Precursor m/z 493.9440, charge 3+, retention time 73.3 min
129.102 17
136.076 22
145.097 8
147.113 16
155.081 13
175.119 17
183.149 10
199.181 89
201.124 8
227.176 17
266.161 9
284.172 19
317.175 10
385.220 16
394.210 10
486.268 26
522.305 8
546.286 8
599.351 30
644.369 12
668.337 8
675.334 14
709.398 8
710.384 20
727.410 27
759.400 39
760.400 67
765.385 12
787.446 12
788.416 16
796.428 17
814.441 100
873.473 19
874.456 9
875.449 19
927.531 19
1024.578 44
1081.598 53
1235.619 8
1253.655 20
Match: LLGDGPLSQLTTHK, 99%
Modifications: none | Elemental formula: C65H110N18O21 | Theoretical neutral mass: 1478.8093 Da | Intensity explained: 63% | Bond coverage: 11 of 13 | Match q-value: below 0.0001 | Measured neutral mass: 1478.810 Da
Ion assignments:
| m/z | ion |
|---|---|
| 147.113 | y(1) |
| 284.172 | y(2) |
| 385.220 | y(3) |
| 486.268 | y(4) |
| 599.351 | y(5) |
| 727.410 | y(6) |
| 814.441 | y(7) |
| 927.531 | y(8) |
| 1024.578 | y(9) |
| 1081.598 | y(10) |
| 1253.655 | y(12) |
| 227.176 | b(2) |
| 129.102 | y(1)-H2O |
| 266.161 | y(2)-H2O |
| 709.398 | y(6)-H2O |
| 710.384 | y(6)-NH3 |
| 796.428 | y(7)-H2O |
| 199.181 | a(2) |
| 155.081 | int. GP |
| 201.124 | int. LS |

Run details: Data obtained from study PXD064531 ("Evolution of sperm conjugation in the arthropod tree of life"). Conditions of this sample: organism: Cuerna striata; material: spermatostyles (pooled from several males); extract: SDS-PAGE gel slice, in-gel tryptic digest; fraction: gel slice 2. Proteolysis was carried out with trypsin. The mass spectrometer used for acquisition was Orbitrap Fusion Lumos.